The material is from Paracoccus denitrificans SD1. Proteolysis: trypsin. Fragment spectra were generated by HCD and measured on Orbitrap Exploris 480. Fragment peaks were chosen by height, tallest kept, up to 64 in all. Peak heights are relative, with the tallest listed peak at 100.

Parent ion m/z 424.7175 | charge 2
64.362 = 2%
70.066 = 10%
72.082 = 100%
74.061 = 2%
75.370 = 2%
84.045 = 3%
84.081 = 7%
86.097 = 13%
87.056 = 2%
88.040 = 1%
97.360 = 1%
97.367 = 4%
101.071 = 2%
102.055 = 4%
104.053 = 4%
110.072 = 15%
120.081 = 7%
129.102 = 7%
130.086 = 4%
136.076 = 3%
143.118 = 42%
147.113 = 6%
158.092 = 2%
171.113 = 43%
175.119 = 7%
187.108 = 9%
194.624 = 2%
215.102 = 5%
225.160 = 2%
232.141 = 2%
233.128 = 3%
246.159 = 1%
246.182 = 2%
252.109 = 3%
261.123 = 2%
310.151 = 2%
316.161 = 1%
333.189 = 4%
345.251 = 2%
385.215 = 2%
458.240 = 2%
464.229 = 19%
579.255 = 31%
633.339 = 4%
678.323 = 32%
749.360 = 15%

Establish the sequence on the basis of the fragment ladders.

The precursor, m/z 424.7175 with charge state 2+, has neutral mass 847.420 Da.

y series from the C-terminal end, starting value H2O + H+ (19.018):
y1 175.119: +156.101 = R
y2 232.141: +57.022 = G
y3 333.189: +101.048 = T
y4 464.229: +131.040 = M
y5 579.255: +115.026 = D
y6 678.323: +99.068 = V
y7 749.360: +71.037 = A
Spacing between the final y ion and MH+: 99.07 = V

The spectrum matches VAVDMTGR, whose calculated mass is 847.422 Da.

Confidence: firm, 99%
Labelled peaks: V immonium = 72.082; T immonium = 74.061; D immonium = 88.040; M immonium = 104.053; a2 = 143.118; y1-NH3 = 158.092; b2 = 171.113; y1 = 175.119; internal VD-CO = 187.108; internal VD = 215.102; y2 = 232.141; y3-NH3 = 316.161; y3 = 333.189; y4 = 464.229; y5 = 579.255; y6 = 678.323; y7 = 749.360